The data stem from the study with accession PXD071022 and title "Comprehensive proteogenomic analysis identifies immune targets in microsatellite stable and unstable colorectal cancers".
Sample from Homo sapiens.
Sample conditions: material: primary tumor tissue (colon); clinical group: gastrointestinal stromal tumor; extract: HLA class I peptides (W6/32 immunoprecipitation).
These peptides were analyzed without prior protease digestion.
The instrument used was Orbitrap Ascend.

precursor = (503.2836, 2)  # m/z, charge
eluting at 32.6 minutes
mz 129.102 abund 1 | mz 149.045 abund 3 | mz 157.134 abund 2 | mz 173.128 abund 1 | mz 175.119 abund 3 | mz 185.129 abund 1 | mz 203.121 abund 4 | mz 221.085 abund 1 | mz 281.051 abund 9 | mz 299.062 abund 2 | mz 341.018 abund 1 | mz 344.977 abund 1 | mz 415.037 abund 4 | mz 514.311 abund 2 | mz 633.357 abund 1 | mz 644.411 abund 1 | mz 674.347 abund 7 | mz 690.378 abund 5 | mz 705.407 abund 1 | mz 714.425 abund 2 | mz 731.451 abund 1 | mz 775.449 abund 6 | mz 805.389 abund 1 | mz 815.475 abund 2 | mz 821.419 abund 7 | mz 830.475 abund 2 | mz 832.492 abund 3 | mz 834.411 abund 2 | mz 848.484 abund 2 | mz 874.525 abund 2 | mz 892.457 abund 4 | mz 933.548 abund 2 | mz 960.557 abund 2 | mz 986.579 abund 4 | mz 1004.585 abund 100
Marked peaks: 129.102 is y1-H2O, 203.121 is a2, 644.411 is y6, 775.449 is y7, 874.525 is y8
Sequence: MVMVKGVNK (90%)
Chemical formula: C43H80N12O11S2
Theoretical neutral mass: 1004.5511 Da
Precursor error: +1.5 ppm
Matched intensity: 8%
Cleavages seen: 3 of 8
Taxon: Homo sapiens
Observed mass: 1004.553 Da
Order not shown by the fragments: V4-K9
Probable second peptide in the scan: IAMGSGTAVAK [z=2] - 185.129 is b2, 633.357 is y7, 690.378 is y8, 821.419 is y9, 892.457 is y10